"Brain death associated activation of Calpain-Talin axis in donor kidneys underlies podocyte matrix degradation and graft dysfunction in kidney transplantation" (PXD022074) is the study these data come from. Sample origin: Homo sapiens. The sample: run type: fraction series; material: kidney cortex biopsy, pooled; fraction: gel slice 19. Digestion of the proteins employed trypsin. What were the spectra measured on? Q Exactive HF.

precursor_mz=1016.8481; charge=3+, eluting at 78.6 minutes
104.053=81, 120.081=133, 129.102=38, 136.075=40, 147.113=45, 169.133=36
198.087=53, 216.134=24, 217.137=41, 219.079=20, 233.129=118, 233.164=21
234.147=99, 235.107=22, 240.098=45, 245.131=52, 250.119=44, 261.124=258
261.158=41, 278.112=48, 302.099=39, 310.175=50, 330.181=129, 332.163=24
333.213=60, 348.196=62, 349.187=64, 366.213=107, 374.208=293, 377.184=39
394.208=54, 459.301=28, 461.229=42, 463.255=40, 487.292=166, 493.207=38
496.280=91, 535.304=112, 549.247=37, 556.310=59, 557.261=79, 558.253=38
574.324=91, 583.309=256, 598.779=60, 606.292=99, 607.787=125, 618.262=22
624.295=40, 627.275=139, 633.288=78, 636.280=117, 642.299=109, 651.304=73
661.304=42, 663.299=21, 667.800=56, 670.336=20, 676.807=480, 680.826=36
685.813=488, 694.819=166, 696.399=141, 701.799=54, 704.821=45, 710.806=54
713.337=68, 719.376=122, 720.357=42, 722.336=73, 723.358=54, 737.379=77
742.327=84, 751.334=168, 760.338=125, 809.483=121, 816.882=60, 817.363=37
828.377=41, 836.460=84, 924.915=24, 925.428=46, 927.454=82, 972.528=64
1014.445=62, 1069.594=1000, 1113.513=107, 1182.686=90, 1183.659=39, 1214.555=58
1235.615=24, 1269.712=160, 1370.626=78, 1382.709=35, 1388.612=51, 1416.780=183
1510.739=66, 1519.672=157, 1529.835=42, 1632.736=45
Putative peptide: VN(+0.98)GELRQEGETSSMIFSIPYIISYVSK, probability 95%
Formula: C136H214N32O45S
Monoisotopic mass: 3047.5162 Da
Precursor mass error: +2.1 ppm
Intensity explained: 65%
Bonds covered: 18 of 26
Protein: Oxaloacetate tautomerase FAHD1, mitochondrial (FAHD1, Q6P587)
Residues: 149-175
Annotated peaks: 147.113 (y1), 234.147 (y2), 333.213 (y3), 496.280 (y4), 583.309 (y5), 696.399 (y6), 809.483 (y7), 972.528 (y8), 1069.594 (y9), 535.304 (y9 2+), 1182.686 (y10), 1269.712 (y11), 1416.780 (y12), 927.454 (b8), 1113.513 (b10), 557.261 (b10 2+), 1214.555 (b11), 607.787 (b11 2+), 651.304 (b12 2+), 1388.612 (b13), 694.819 (b13 2+), 1519.672 (b14), 760.338 (b14 2+), 1632.736 (b15), 816.882 (b15 2+), 129.102 (y1-H2O), 216.134 (y2-H2O), 598.779 (b11-H2O 2+), 642.299 (b12-H2O 2+), 1370.626 (b13-H2O), 685.813 (b13-H2O 2+), 751.334 (b14-H2O 2+), 924.915 (b17-H2O 2+), 925.428 (b17-NH3 2+), 217.137 (int MI-CO), 219.079 (int SM), 233.129 (int PY-CO), 233.164 (int IF-CO), 235.107 (int FS), 245.131 (int MI), 261.124 (int PY), 261.158 (int IF), 302.099 (int N(+0.98)GE), 332.163 (int SMI), 374.208 (int IPY), 463.255 (int ISYV), 487.292 (int IPYI), 574.324 (int PYIIS), 104.053 (M immonium), 120.081 (F immonium), 136.075 (Y immonium)